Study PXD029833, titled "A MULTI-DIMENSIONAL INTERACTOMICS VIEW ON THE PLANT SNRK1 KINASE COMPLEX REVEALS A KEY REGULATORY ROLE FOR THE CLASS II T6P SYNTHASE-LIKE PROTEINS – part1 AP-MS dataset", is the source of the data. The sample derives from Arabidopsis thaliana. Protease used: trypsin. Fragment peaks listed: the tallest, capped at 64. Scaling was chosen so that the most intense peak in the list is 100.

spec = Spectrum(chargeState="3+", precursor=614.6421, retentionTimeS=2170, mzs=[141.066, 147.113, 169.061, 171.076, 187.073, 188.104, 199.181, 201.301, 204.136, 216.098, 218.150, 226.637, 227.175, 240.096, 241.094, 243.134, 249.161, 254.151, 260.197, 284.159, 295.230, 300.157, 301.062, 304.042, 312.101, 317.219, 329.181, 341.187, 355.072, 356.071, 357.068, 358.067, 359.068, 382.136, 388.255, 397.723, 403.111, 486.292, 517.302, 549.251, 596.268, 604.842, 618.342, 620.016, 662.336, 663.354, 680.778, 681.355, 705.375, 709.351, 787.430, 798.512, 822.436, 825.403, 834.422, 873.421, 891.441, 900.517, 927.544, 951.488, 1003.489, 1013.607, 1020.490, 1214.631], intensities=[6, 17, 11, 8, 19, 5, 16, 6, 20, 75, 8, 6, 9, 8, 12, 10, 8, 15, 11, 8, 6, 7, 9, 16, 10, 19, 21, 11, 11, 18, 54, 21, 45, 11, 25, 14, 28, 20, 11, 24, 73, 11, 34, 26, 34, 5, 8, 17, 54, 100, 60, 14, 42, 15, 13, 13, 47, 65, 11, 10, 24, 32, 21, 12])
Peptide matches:
* ITDHELIEGESTEALGK (prob. 99%)
Chemical formula: C78H128N20O31; Theoretical neutral mass: 1840.9054 Da; Mass error: -0.5 ppm; Bonds covered: 12 of 16; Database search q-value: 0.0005; Order taken from the database: I1-E5
Matched peaks:
m/z 147.113: y1
m/z 204.136: y2
m/z 300.157: internal-IEG
m/z 317.219: y3
m/z 382.136: internal-DHE
m/z 388.255: y4
m/z 517.302: y5
m/z 596.268: b5
m/z 618.342: y6
m/z 681.355: a6
m/z 705.375: y7
m/z 709.351: b6
m/z 822.436: b7
m/z 834.422: y8
m/z 873.421: y9-H2O
m/z 891.441: y9
m/z 951.488: b8
m/z 1020.490: y10